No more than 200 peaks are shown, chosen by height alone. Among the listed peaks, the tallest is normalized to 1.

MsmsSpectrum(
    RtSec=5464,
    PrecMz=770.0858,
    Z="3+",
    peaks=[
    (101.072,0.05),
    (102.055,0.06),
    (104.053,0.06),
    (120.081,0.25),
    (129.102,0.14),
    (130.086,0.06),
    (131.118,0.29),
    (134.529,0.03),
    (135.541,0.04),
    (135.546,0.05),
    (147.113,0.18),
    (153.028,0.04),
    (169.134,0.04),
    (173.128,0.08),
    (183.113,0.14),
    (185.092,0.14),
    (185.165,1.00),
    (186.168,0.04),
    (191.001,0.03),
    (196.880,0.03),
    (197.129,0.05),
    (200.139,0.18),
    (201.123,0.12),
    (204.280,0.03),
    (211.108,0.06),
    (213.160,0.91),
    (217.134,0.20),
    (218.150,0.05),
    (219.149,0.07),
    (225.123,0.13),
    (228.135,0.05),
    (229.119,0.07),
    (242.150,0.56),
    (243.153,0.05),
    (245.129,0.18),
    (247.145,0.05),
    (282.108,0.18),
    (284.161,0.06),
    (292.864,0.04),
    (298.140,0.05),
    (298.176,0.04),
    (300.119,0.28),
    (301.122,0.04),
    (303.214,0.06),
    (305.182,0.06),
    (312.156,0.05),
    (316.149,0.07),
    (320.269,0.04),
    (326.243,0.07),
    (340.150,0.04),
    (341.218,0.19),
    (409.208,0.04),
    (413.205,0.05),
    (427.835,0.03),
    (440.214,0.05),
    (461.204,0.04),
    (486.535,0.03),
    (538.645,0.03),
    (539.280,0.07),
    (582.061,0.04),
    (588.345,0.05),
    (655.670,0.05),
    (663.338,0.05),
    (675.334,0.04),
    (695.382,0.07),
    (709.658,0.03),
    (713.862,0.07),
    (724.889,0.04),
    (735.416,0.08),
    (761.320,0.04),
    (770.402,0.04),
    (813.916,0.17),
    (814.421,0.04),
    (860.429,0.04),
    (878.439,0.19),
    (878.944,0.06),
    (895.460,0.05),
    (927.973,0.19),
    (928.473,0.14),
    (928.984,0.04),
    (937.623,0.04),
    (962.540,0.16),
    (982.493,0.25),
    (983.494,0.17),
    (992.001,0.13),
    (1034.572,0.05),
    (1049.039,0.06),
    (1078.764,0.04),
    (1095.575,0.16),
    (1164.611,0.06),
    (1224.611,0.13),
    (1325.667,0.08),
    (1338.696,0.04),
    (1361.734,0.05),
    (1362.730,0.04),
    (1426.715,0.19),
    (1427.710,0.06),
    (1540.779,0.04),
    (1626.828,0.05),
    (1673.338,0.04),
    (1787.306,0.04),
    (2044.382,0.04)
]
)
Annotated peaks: 147.11: y1 | 218.15: y2 | 305.18: y3 | 539.28: y5 | 695.38: y6 | 895.46: y8 | 982.49: y9 | 1095.58: y10 | 1224.61: y11 | 1325.67: y12 | 663.34: y12²⁺ | 1426.72: y13 | 713.86: y13²⁺ | 1626.83: y15 | 813.92: y15²⁺ | 878.44: y16²⁺ | 927.97: y17²⁺ | 992.00: y18²⁺ | 213.16: b2 | 326.24: b3 | 129.10: y1-H2O | 130.09: y1-NH3 | 200.14: y2-H2O | 201.12: y2-NH3 | 185.17: a2 | 211.11: int. VE-H2O | 228.14: int. QV | 229.12: int. VE | 242.15: int. LQ | 298.14: int. VES-H2O | 316.15: int. VES | 341.22: int. VLQ | 101.07: Imm-Q | 102.06: Imm-E | 120.08: Imm-F | 186.17: a2 iso1 | 243.15: int. LQ iso1 | 814.42: y15²⁺ iso1 | 878.94: y16²⁺ iso1 | 928.47: y17²⁺ iso1 | 983.49: y9 iso1 | 1427.71: y13 iso1
Sequence: LVLQVESLTTELSAERSFSAK
ID confidence: 99%
PTMs: none
Calculated mass: 2307.2322 Da
Mass error: +1.5 ppm
Explained intensity: 62%
Backbone bonds with an ion: 16 of 20
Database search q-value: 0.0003
Source protein: Myosin-14 (Myh14, Q6URW6)
Organism: Mus musculus
Precursor neutral mass: 2307.236 Da

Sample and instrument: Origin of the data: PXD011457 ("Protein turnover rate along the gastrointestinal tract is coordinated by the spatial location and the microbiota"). Taxon: Mus musculus. The study measures protein turnover and expression of intestinal epithelial cell proteins in mice by in vivo stable isotope labelling over time. Five intestinal segments are compared, and germ-free mice are compared with conventionally raised mice. Sample conditions: fraction: SAX fraction pH 3. Digestion: trypsin. Fragmentation method: HCD.